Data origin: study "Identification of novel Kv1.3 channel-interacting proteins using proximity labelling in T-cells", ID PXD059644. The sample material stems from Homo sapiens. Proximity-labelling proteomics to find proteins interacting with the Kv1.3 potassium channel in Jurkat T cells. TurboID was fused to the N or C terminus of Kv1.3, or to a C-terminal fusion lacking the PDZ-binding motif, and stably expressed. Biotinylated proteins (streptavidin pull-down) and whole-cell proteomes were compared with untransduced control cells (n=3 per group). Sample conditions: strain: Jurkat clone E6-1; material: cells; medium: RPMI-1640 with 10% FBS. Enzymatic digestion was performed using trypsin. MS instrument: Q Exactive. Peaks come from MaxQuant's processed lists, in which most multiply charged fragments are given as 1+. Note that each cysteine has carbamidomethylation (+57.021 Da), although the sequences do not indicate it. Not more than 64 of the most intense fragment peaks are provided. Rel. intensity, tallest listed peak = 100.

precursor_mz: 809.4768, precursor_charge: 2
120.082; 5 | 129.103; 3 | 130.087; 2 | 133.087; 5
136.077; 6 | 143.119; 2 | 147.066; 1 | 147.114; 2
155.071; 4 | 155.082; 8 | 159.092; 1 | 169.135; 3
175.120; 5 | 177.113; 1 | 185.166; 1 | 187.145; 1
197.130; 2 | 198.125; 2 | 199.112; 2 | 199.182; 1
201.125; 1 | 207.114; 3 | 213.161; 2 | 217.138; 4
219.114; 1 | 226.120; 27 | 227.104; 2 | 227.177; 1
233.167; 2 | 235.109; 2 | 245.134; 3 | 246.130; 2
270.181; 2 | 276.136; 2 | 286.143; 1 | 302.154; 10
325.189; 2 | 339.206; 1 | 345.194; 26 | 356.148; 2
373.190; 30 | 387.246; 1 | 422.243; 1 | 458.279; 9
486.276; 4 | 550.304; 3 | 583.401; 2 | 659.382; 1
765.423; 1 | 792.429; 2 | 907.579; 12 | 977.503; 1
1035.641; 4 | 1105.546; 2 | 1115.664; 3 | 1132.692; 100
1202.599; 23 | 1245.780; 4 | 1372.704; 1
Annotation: y1+ 175.120, y5+ 583.401, y8+ 907.579, y10+ 1035.641, y11+ 1132.692, y12+ 1245.780, b2+ 155.082, b3+ 226.120, b4+ 373.190, b5+ 486.276, y11-NH3+ 1115.664, a3+ 198.125, a4+ 345.194, a5+ 458.279, int. PV-CO 169.135, int. VL-CO 185.166, int. PV 197.130, int. VL 213.161, int. AF 219.114, int. GAF 276.136, int. PVQ 325.189, int. IPGA 339.206, int. PVQP 422.243, int. PGAPVQ 550.304, imm. F 120.082
Putative peptide: PGAFIPGAPVQPVVLR
Confidence in the match: confident
Not ruled out: none
Chemical formula: C77H124N20O18 | Calculated mass: 1616.9402 Da | Error: -0.7 ppm | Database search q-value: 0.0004 | Protein match: Lysophosphatidylcholine acyltransferase 1 (LPCAT1, Q8NF37) | Residues: 222-237 | Observed mass: 1616.939 Da